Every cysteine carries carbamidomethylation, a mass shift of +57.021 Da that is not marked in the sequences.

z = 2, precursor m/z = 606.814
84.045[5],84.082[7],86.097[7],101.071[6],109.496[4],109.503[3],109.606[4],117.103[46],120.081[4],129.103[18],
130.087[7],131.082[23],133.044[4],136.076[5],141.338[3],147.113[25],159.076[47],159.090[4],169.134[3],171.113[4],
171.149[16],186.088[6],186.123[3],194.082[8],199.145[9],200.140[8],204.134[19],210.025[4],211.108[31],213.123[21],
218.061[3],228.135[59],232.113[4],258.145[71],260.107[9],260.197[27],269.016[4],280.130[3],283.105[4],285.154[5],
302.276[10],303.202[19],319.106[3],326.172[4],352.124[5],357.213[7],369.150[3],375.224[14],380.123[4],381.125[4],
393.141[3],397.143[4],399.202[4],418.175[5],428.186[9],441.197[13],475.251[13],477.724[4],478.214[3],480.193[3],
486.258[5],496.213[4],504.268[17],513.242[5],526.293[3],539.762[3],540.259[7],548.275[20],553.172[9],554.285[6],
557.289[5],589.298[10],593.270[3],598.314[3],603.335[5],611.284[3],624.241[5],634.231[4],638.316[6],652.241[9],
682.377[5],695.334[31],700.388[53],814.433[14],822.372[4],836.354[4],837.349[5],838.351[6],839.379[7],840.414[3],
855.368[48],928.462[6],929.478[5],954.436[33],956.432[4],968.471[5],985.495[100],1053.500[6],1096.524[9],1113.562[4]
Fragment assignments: 147.11 y1 +K, 260.20 y2 +L, 375.22 y3 +D, 504.27 y4 +E, 603.34 y5 +V, 700.39 y6 +P, 814.43 y7 +N, 985.50 y9 +GN, 1113.56 y10 +Q, 228.14 b2 +VQ, 285.15 b3 +G, 399.20 b4 +N, 513.24 b5 +N, 129.10 y1-H2O, 130.09 y1-NH3, 357.21 y3-H2O, 486.26 y4-H2O, 682.38 y6-H2O, 968.47 y9-NH3, 1096.52 y10-NH3, 548.28 y10-H2O++, 211.11 b2-NH3, 496.21 b5-NH3, 593.27 b6-NH3, 200.14 a2, 326.17 internal PVE, 441.20 internal PVED, 554.29 internal PVEDL, 84.05 immonium E-H2O, 84.08 immonium K-NH3, 86.10 immonium L/I, 101.07 immonium Q
Peptide candidates:
1. VQGNNPVEDLK, 99%
Calculated mass: 1211.6146 Da | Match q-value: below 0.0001 | Taxon: Ectocarpus siliculosus | Residues the ladder does not order: none
Probably mixed in: SAVVCGYGDVGK (2+, m/z 606.29): 159.08 b2, 204.13 y2, 258.15 b3, 303.20 y3, 475.25 y5, 638.32 y6, 695.33 y7, 855.37 y8, 954.44 y9, 1053.50 y10

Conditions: The sample under study is from Ectocarpus siliculosus. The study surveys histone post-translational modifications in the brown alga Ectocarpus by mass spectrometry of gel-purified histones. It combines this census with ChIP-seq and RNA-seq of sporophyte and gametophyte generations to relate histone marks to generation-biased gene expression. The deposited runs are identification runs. Histones acid-extracted from isolated nuclei, TCA-precipitated, separated on 14% SDS-PAGE; bands excised and digested with trypsin/LysC (or chymotrypsin, ArgC, elastase); nanoLC-MS/MS on Q Exactive HF-X or TripleTOF 6600, Mascot search. Conditions of this sample: strain: Ec32; material: histones from isolated nuclei; extract: acid-extracted histones, SDS-PAGE gel band, protease digest. Protease used: trypsin. The peptide ions were fragmented by HCD; the mass spectrometer was Q Exactive HF-X.